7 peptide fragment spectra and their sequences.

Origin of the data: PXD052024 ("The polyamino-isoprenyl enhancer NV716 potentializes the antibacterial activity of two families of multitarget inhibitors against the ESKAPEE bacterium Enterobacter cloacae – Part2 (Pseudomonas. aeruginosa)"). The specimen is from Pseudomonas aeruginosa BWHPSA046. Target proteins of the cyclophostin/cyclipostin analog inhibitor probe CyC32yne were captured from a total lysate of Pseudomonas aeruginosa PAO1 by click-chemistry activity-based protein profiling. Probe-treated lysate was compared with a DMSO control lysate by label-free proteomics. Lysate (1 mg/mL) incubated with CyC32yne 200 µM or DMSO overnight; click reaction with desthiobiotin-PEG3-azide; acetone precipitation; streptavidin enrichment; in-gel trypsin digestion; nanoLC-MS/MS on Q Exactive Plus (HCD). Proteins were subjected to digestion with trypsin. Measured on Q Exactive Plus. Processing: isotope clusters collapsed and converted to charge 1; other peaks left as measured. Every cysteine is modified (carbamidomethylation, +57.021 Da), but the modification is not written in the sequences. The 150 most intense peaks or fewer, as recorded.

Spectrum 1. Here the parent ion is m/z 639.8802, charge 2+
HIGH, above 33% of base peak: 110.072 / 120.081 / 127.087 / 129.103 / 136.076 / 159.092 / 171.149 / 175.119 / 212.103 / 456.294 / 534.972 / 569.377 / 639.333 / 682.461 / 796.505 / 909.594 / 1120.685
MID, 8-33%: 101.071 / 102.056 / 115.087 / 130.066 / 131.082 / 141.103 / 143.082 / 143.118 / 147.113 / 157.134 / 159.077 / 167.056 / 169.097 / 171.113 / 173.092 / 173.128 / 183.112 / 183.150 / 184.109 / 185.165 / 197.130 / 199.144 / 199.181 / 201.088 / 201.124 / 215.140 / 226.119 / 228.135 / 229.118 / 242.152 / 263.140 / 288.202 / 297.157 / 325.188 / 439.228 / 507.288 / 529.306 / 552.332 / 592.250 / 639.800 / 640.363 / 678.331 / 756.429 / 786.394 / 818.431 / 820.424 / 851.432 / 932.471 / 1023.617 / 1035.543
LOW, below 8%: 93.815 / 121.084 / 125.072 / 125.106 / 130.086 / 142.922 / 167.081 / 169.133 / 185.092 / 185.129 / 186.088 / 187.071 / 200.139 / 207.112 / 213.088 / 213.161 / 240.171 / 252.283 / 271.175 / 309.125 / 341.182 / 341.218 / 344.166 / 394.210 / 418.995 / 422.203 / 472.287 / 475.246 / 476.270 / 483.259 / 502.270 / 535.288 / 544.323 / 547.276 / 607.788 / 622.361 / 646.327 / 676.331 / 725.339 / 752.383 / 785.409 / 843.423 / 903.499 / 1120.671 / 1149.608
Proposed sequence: ASPNLNILPALR
Estimated probability: 99%
Elemental formula: C57H99N17O16 | Backbone bonds with an ion: 9 of 11 | Residues the ladder does not order: A1-S2, P9-A10
Peaks accounted for: 131.082 a2+ | 159.077 b2+ | 175.119 y1+ | 228.135 a3+ | 271.175 y2-NH3+ | 288.202 y2+ | 325.188 int. PNL | 341.218 int. LNI | 439.228 int. PNLN | 456.294 y4+ | 483.259 b5+ | 552.332 y10-NH3++ | 569.377 y5+ | 682.461 y6+ | 796.505 y7+ | 903.499 b9-NH3+ | 909.594 y8+ | 1023.617 y9+ | 1120.685 y10+

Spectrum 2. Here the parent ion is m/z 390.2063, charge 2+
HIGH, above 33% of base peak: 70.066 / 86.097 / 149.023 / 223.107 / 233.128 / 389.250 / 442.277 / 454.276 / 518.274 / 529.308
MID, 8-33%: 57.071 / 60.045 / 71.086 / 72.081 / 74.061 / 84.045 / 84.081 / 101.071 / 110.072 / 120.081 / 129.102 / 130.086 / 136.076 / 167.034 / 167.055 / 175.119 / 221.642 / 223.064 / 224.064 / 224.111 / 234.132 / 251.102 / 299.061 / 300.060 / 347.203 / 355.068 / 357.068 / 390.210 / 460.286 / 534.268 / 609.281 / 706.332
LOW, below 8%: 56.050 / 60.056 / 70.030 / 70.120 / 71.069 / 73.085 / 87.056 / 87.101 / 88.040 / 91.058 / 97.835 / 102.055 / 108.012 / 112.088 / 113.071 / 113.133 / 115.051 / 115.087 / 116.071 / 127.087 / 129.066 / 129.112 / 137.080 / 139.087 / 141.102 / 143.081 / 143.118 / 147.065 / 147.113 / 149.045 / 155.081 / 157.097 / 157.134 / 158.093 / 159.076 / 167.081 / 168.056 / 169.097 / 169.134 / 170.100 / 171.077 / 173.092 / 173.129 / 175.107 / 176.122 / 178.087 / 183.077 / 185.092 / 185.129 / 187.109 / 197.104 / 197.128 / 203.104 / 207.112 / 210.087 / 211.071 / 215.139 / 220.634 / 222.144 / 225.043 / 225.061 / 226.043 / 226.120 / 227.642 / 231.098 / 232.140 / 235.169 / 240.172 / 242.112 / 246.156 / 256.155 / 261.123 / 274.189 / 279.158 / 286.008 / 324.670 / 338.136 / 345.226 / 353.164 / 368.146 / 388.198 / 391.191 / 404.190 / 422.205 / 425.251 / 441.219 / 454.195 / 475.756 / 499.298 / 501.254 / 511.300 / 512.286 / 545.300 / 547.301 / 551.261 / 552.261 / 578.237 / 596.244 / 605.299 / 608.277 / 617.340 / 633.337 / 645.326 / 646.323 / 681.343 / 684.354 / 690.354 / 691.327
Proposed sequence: SYSPAVR
Estimated probability: 95%
Elemental formula: C34H54N10O11 | Backbone bonds with an ion: 5 of 6 | Residues the ladder does not order: S1-Y2
Peaks accounted for: 60.045 a1+ | 70.066 immonium P | 71.069 immonium P isotope | 72.081 immonium V | 73.085 immonium V isotope | 112.088 immonium R-NH3 | 129.112 immonium R | 136.076 immonium Y | 137.080 immonium Y isotope | 158.093 y1-NH3+ | 175.119 y1+ | 176.122 y1+ isotope | 221.642 y4++ | 222.144 y4++ isotope | 223.107 a2+ | 224.111 a2+ isotope | 251.102 b2+ | 256.155 y5-H2O++ | 274.189 y2+ | 338.136 b3+ | 345.226 y3+ | 425.251 y4-NH3+ | 442.277 y4+ | 511.300 y5-H2O+ | 512.286 y5-NH3+ | 529.308 y5+ | 605.299 b6+

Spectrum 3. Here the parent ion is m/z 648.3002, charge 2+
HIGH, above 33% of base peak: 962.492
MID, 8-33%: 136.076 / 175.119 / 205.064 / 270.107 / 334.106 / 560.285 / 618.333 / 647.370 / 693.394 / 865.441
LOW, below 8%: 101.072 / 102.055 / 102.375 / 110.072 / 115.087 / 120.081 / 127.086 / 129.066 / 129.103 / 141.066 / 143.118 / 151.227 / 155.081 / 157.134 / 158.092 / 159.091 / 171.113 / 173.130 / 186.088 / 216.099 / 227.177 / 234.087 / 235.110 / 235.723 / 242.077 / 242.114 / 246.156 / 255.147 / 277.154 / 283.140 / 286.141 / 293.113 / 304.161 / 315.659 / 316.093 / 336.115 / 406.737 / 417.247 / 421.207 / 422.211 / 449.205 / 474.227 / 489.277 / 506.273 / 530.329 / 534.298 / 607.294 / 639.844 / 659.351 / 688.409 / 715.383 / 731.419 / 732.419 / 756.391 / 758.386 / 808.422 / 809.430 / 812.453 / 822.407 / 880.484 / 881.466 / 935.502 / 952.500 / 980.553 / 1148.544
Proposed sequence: M[+15.9949]GEPGDYLIER
Estimated probability: 99%
Elemental formula: C55H86N14O20S | Backbone bonds with an ion: 9 of 10 | Protein: Ferredoxin--NADP reductase (fpr, Q9HYK7) | Residues the ladder does not order: M1-G2
Peaks accounted for: 102.055 immonium E | 127.086 int. PG-CO | 136.076 immonium Y | 141.066 b2-CH4SO+ | 155.081 int. PG | 158.092 y1-NH3+ | 175.119 y1+ | 205.064 b2+ | 227.177 int. LI | 270.107 b3-CH4SO+ | 277.154 int. YL | 304.161 y2+ | 316.093 b3-H2O+ | 334.106 b3+ | 417.247 y3+ | 449.205 int. GDYL | 530.329 y4+ | 693.394 y5+ | 808.422 y6+ | 865.441 y7+ | 962.492 y8+

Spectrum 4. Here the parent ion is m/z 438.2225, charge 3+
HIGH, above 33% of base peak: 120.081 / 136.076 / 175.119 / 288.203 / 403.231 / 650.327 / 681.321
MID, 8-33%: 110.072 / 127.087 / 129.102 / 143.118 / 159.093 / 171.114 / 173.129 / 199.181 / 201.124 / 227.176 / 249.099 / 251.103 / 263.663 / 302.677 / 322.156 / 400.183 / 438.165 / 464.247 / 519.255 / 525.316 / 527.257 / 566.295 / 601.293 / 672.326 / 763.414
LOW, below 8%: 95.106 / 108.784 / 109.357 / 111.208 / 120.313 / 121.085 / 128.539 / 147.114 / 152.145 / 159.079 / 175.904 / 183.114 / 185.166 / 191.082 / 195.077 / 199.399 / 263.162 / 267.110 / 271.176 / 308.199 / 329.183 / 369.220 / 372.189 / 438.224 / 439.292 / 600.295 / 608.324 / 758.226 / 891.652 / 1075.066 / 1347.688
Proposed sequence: FKDAGIDYDLR
Estimated probability: 99%
Elemental formula: C59H89N15O19 | Backbone bonds with an ion: 6 of 10 | Residues the ladder does not order: F1-G5
Peaks accounted for: 120.081 immonium F | 121.085 immonium F isotope | 136.076 immonium Y | 143.118 int. GI-CO | 171.114 int. GI | 175.119 y1+ | 271.176 y2-NH3+ | 288.203 y2+ | 372.189 int. KDAG | 403.231 y3+ | 438.224 prec+++ | 519.255 b5+ | 566.295 y4+ | 681.321 y5+

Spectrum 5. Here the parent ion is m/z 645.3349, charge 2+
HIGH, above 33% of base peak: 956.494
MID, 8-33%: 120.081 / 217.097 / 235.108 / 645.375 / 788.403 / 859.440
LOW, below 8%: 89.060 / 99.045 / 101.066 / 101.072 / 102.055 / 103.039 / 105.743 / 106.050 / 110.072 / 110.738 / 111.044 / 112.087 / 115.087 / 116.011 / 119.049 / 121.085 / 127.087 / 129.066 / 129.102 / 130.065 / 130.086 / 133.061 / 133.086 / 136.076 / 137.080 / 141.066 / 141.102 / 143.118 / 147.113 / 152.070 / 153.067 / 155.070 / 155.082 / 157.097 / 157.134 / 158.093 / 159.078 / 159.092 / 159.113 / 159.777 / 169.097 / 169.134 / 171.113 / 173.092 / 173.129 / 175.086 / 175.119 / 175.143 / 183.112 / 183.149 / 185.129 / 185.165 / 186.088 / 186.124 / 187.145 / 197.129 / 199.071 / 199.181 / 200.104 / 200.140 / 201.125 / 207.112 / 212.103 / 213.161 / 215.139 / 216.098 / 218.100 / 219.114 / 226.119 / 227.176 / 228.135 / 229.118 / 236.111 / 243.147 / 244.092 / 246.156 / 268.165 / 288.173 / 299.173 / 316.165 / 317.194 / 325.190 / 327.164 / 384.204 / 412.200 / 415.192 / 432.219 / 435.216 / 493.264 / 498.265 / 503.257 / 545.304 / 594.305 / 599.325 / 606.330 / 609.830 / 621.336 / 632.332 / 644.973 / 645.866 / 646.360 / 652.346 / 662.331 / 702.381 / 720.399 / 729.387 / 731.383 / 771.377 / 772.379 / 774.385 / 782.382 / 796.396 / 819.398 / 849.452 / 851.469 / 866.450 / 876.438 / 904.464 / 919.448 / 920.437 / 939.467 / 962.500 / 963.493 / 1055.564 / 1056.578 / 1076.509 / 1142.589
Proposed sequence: FSVPAGWLDAAR
Estimated probability: 99%
Elemental formula: C60H88N16O16 | Backbone bonds with an ion: 11 of 11 | Residues the ladder does not order: none
Peaks accounted for: 101.072 int. AG-CO | 112.087 immonium R-NH3 | 120.081 immonium F | 121.085 immonium F isotope | 129.066 int. AG | 141.102 int. PA-CO | 158.093 y1-NH3+ | 159.092 immonium W | 169.097 int. PA | 169.134 int. VP-CO | 175.119 y1+ | 197.129 int. VP | 201.125 int. LD-CO | 207.112 a2+ | 217.097 b2-H2O+ | 218.100 b2-H2O+ isotope | 226.119 int. PAG | 229.118 int. LD | 235.108 b2+ | 236.111 b2+ isotope | 246.156 y2+ | 268.165 int. VPA | 316.165 b3-H2O+ | 317.194 y3+ | 412.200 int. PAGW | 415.192 y4-NH3+ | 432.219 y4+ | 545.304 y5+ | 731.383 y6+ | 771.377 y7-NH3+ | 788.403 y7+ | 859.440 y8+ | 939.467 y9-NH3+ | 956.494 y9+ | 1055.564 y10+ | 1142.589 y11+

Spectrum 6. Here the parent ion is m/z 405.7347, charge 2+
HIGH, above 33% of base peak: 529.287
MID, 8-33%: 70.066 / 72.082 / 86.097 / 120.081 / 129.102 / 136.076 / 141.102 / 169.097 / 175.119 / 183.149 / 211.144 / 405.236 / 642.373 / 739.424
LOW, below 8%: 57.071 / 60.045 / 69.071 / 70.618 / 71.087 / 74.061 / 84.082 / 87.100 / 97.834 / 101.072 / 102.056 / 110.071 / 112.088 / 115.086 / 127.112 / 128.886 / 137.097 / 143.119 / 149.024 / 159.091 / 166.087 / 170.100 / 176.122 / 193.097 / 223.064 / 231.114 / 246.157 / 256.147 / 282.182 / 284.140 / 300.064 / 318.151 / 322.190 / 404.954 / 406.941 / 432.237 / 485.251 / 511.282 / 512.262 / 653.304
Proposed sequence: APLPWAR
Estimated probability: 99%
Elemental formula: C39H59N11O8 | Backbone bonds with an ion: 6 of 6 | Protein: 3-deoxy-manno-octulosonate cytidylyltransferase (kdsB, Q9HZM5) | Residues the ladder does not order: none
Peaks accounted for: 70.066 immonium P | 86.097 immonium L/I | 87.100 immonium L/I isotope | 112.088 immonium R-NH3 | 141.102 a2+ | 159.091 immonium W | 169.097 b2+ | 170.100 b2+ isotope | 175.119 y1+ | 176.122 y1+ isotope | 183.149 int. PL-CO | 211.144 int. PL | 246.157 y2+ | 256.147 int. PW-CO | 282.182 b3+ | 284.140 int. PW | 432.237 y3+ | 512.262 y4-NH3+ | 529.287 y4+ | 642.373 y5+ | 739.424 y6+

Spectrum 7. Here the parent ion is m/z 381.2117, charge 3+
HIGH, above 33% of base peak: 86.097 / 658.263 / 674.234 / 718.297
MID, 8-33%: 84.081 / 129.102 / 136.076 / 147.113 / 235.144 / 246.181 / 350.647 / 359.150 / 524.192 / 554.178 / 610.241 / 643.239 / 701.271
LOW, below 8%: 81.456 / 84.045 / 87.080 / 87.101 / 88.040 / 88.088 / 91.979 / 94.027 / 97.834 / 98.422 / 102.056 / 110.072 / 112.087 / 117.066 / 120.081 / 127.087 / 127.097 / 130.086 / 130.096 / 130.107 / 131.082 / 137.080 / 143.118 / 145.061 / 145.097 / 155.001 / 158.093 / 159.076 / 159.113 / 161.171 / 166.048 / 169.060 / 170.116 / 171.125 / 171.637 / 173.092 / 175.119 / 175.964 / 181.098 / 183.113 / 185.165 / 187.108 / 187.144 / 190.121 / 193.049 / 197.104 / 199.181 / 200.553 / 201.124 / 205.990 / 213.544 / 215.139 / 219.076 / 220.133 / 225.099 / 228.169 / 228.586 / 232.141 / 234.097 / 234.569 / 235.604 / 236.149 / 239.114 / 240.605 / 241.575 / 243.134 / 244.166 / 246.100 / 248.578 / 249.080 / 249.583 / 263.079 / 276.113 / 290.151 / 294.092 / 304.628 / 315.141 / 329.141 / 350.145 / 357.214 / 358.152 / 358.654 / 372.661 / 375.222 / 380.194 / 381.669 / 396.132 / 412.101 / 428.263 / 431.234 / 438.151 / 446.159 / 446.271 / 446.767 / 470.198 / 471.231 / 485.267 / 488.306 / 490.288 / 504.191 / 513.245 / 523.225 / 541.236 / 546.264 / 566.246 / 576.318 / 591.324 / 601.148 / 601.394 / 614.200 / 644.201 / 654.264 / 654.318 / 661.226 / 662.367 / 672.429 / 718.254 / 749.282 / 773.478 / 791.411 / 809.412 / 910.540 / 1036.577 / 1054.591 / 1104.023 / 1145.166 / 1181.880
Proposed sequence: SGSHTALIEVK
Estimated probability: 99%
Elemental formula: C49H84N14O17 | Backbone bonds with an ion: 10 of 10 | Residues the ladder does not order: none
Peaks accounted for: 84.045 immonium E-H2O | 84.081 immonium K-NH3 | 86.097 immonium L/I | 87.101 immonium L/I isotope | 102.056 immonium E | 110.072 immonium H | 117.066 a2+ | 129.102 y1-H2O+ | 130.086 y1-NH3+ | 130.107 y1-H2O+ isotope | 145.061 b2+ | 147.113 y1+ | 228.169 y2-H2O+ | 235.604 b5++ | 246.181 y2+ | 357.214 y3-H2O+ | 375.222 y3+ | 446.767 y8-H2O++ | 470.198 b5+ | 488.306 y4+ | 490.288 y9-H2O++ | 513.245 a6+ | 523.225 b6-H2O+ | 541.236 b6+ | 601.394 y5+ | 654.318 b7+ | 672.429 y6+ | 773.478 y7+ | 910.540 y8+ | 1036.577 y10-H2O+ | 1054.591 y10+